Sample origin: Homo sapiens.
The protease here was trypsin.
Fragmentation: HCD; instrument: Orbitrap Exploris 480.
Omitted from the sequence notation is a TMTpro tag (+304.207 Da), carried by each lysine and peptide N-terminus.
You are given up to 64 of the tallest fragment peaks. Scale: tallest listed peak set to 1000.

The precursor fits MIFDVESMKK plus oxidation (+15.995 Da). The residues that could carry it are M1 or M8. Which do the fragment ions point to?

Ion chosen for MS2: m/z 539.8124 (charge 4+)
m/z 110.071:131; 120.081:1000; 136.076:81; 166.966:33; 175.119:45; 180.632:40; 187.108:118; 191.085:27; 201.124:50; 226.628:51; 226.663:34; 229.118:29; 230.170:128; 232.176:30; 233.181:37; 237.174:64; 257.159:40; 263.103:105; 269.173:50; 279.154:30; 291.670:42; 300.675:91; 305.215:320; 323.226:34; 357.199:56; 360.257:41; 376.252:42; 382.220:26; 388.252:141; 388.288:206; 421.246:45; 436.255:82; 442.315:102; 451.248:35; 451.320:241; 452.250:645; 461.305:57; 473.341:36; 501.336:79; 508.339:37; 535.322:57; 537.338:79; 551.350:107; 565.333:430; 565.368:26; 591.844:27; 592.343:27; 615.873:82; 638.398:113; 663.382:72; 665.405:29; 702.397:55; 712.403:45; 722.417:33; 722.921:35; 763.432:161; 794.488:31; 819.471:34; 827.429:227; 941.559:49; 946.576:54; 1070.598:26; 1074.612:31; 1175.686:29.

Fits M1, not M8: b1 at 452.250, b2 at 565.333 and b4 at 827.429. The peptide is M[Oxidation]IFDVESMKK; the site is M1.

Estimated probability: 99%
Assignments: 120.081: imm. F, 201.124: VE-CO internal, 229.118: VE internal, 263.103: FD internal, 305.215: tag ion, 442.315: y2^2+, 451.320: y1, 452.250: b1, 501.336: b2-CH4SO, 537.338: a2, 551.350: y4^2+, 565.333: b2, 615.873: y5^2+, 665.405: y6^2+, 712.403: b3, 722.921: y7^2+, 763.432: b4-CH4SO, 827.429: b4